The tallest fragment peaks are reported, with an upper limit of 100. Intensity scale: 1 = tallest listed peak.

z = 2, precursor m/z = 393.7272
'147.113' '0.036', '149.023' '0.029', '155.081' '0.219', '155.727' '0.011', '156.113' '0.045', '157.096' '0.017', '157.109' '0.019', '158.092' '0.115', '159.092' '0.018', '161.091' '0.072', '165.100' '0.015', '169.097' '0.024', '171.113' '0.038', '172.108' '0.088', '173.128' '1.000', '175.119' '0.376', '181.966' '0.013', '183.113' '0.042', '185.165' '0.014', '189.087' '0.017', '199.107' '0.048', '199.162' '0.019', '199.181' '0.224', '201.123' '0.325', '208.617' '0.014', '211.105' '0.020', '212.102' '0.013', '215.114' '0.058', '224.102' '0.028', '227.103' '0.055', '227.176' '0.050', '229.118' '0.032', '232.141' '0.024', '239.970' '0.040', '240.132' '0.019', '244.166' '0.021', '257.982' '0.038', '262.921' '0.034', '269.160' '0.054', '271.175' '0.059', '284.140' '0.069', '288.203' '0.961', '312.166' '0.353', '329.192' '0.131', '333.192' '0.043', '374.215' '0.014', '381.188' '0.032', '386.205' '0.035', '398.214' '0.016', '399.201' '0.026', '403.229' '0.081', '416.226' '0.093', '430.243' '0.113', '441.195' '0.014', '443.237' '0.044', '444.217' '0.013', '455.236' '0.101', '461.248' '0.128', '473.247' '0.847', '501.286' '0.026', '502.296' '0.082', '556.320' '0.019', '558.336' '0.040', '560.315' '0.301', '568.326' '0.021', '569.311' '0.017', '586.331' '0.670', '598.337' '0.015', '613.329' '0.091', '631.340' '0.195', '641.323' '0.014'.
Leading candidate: SLIGSPGR 0.99
Modified residues: none
Calculated monoisotopic mass: 785.4396 Da
Explained intensity: 60%
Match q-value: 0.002
Protein match: Nuclear receptor corepressor 2 (NCOR2, Q9Y618)
Location: 1475-1482
Species: Homo sapiens
Measured neutral mass: 785.440 Da
Order taken from the database: S1-L2
Labelled peaks:
int PG 155.081
y1-H2O+ 157.109
y1-NH3+ 158.092
int IG 171.113
a2+ 173.128
y1+ 175.119
b2-H2O+ 183.113
int LI-CO 199.181
b2+ 201.123
y4++ 208.617
y2-NH3+ 215.114
int LI 227.176
y2+ 232.141
y3-NH3+ 312.166
y3+ 329.192
y4-H2O+ 398.214
y4-NH3+ 399.201
y4+ 416.226
y5-H2O+ 455.236
y5+ 473.247
y6-H2O+ 568.326
y6+ 586.331

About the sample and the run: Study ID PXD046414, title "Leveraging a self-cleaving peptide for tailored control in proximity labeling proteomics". Sample source (organism): Homo sapiens. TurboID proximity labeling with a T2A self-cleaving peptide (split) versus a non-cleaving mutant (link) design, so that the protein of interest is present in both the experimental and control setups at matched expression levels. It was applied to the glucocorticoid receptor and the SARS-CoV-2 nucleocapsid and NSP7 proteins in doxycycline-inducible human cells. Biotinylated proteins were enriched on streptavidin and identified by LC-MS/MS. Conditions of this sample: material: cells; extract: streptavidin pull-down of biotinylated proteins. For digestion, trypsin was used. Instrument = Q Exactive HF. Fragment peaks have been charge-reduced to 1+ wherever their charge could be determined.